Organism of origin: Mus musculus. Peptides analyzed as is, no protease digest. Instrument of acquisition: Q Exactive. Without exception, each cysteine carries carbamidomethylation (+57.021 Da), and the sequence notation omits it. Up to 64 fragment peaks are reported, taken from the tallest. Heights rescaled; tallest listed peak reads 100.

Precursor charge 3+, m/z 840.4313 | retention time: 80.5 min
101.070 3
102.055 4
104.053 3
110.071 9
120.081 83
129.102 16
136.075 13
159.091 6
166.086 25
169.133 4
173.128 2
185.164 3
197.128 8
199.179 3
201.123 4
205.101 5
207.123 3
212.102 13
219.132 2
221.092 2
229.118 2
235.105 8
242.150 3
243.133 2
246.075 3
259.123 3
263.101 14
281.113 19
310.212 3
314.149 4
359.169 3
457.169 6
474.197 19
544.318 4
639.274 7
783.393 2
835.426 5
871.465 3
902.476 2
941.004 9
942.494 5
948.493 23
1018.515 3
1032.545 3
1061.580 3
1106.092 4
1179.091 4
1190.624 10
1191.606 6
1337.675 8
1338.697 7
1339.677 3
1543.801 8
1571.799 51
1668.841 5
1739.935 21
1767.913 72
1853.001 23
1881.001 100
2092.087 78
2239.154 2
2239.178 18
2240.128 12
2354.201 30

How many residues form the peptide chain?
It contains 20 residues.

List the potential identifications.
LIRTYWDLEFPHPVLPNFDF (0.99)

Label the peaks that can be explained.
* 102.055 = immonium E
* 110.071 = immonium H
* 120.081 = immonium F
* 136.075 = immonium Y
* 159.091 = immonium W
* 166.086 = y1
* 169.133 = int(PV-CO)
* 197.128 = int(PV)
* 199.179 = a2
* 201.123 = int(DL-CO)
* 212.102 = int(PN)
* 229.118 = int(DL)
* 243.133 = int(LE)
* 263.101 = y2-H2O
* 281.113 = y2
* 310.212 = int(PVL)
* 359.169 = int(PNF)
* 474.197 = int(PNFD)
* 639.274 = y5
* 941.004 = b15²⁺
* 948.493 = b7
* 1061.580 = b8
* 1190.624 = b9
* 1337.675 = b10
* 1543.801 = a12
* 1571.799 = b12
* 1668.841 = b13
* 1767.913 = b14
* 1853.001 = a15
* 1881.001 = b15
* 2092.087 = b17
* 2239.178 = b18
* 2354.201 = b19

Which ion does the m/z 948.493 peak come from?
The m/z 948.493 peak is b7, meaning the first 7 residues (LIRTYWD), charge 1+.